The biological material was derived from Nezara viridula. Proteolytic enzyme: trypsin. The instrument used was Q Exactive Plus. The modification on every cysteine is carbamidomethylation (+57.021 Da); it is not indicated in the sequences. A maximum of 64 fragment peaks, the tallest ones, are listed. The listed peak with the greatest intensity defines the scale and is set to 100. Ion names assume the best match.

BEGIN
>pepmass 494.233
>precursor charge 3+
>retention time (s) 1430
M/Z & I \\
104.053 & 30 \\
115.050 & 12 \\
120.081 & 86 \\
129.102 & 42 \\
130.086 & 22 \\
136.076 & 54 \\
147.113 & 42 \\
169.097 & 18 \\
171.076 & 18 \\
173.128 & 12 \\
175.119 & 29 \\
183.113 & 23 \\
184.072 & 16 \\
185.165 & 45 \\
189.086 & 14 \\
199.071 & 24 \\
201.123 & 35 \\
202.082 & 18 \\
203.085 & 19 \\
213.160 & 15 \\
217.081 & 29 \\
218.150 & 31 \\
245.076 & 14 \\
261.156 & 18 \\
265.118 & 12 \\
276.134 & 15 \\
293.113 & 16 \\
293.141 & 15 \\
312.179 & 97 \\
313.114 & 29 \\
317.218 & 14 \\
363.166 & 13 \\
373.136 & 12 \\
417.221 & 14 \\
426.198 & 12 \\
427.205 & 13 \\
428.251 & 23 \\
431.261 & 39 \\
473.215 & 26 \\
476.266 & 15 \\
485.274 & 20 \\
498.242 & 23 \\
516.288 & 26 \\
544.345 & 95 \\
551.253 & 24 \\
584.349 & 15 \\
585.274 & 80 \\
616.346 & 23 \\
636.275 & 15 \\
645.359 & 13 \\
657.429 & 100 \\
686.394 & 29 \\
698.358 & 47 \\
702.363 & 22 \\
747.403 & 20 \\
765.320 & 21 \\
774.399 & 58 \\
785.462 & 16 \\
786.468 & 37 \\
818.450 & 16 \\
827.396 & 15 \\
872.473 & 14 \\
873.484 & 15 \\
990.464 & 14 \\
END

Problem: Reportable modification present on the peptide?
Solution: Negative.

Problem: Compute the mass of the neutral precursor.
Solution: Neutral mass = 3 × (m/z − 1.00728) = 1479.677 Da.

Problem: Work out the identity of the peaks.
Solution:
imm(F): 120.081
imm(Y): 136.076
y1: 175.119
b2-NH3: 199.071
y5++: 293.141
y2: 312.179
b3: 363.166
y3: 427.205
b4-H2O: 473.215
y4: 498.242
y9-NH3++: 551.253
y5: 585.274
b5-H2O: 636.275
y6: 698.358
b6-H2O: 765.320
y7: 827.396
y8: 990.464

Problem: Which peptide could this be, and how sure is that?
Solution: QSFQYELSADHR [near certain, 99%]
Probably mixed in: GGSELLNVAK [z=2] - b2 115.050, y1 147.113, b3 202.082, y2 218.150, y3 317.218, y4 431.261, y5 544.345, y6 657.429, y7 786.468